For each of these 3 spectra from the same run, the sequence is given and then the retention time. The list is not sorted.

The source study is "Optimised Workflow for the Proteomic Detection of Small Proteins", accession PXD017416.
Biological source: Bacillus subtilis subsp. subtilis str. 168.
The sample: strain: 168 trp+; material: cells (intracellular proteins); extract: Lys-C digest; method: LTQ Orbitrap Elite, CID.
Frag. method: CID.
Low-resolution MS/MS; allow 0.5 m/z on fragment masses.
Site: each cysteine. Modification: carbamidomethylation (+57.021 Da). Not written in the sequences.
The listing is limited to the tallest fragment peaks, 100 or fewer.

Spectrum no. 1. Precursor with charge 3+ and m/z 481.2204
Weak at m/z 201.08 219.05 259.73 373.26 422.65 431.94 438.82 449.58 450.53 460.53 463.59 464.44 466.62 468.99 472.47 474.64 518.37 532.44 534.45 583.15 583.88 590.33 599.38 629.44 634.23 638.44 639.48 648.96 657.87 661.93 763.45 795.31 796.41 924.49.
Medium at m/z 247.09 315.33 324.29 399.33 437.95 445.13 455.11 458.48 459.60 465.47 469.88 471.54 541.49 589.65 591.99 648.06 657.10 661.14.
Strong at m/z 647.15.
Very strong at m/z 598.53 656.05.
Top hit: MDNYRDENRTK
Assignment confidence: very strong, 99%
Next best: nothing close
What each peak is: y4 at 518.37; y4(2+) at 259.73; y5(2+) at 324.29; y8(2+) at 541.49; y9(2+) at 598.53; y10(2+) at 656.05; b2 at 247.09; b6 at 795.31; y5 or y10-H2O(2+) at 647.15; b6 13C at 796.41
RT: 8.8 min

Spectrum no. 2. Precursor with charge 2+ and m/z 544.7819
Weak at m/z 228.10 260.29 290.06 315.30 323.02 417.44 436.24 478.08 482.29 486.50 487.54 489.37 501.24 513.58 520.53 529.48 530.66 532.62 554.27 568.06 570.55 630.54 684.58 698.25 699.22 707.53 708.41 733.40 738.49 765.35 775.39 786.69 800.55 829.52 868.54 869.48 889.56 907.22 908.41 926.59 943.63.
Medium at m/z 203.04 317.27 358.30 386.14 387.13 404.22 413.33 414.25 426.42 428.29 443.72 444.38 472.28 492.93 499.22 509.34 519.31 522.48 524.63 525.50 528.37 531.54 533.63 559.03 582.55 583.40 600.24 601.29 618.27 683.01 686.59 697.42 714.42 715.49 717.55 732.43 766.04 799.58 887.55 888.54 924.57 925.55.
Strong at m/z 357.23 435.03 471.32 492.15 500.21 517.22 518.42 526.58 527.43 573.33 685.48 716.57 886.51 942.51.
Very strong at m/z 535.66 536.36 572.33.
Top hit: SDSNLTNPIK
Assignment confidence: very strong, 99%
Next best: nothing close
What each peak is: y2 at 260.29; y3 at 357.23; y4 at 471.32; y5 at 572.33; y6 at 685.48; y7 at 799.58; y8 at 886.51; y8(2+) at 443.72; b2 at 203.04; b3 at 290.06; b4 at 404.22; b5 at 517.22; b6 at 618.27; b7 at 732.43; b9 at 942.51; y8-H2O at 868.54; y8-NH3 at 869.48; b4-H2O at 386.14; b5-H2O at 499.22; b5-NH3 at 500.21; b6-H2O at 600.24; b6-NH3 at 601.29; b7-H2O at 714.42; b9-H2O at 924.57; b9-NH3 at 925.55; parent-H2O(2+) at 535.66; y3 13C at 358.30; y4 13C at 472.28; b5-NH3 13C at 501.24; y5 13C at 573.33; y6 13C at 686.59; b7 13C at 733.40; y7 13C at 800.55; y8 13C at 887.55; b9-NH3 13C at 926.59; b9 13C at 943.63
RT: 21.3 min

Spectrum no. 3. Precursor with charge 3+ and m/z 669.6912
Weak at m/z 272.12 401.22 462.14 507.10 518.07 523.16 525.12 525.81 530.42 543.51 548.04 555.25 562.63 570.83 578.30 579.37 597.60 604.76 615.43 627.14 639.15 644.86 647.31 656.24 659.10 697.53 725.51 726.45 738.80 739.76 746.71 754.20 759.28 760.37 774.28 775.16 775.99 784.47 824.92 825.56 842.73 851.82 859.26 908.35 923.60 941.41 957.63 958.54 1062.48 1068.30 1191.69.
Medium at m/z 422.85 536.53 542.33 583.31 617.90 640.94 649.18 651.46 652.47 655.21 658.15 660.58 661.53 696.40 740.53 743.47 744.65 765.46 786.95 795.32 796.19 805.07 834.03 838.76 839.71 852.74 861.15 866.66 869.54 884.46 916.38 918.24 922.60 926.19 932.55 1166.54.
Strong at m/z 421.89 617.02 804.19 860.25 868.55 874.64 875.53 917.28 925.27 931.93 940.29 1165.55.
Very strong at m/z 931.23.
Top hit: SALETRTYQDVQRQALK
Assignment confidence: very strong, 99%
Next best: nothing close
What each peak is: y5 at 615.43; y6 at 743.47; y7(2+) at 421.89; y8 at 957.63; y13(2+) at 804.19; y14(2+) at 868.55; y15(2+) at 925.27; b3 at 272.12; b4 at 401.22; b7 at 759.28; b10 at 1165.55; b14(2+) at 838.76; b15(2+) at 874.64; b16(2+) at 931.23; y6 13C at 744.65; b10 13C at 1166.54
RT: 22.5 min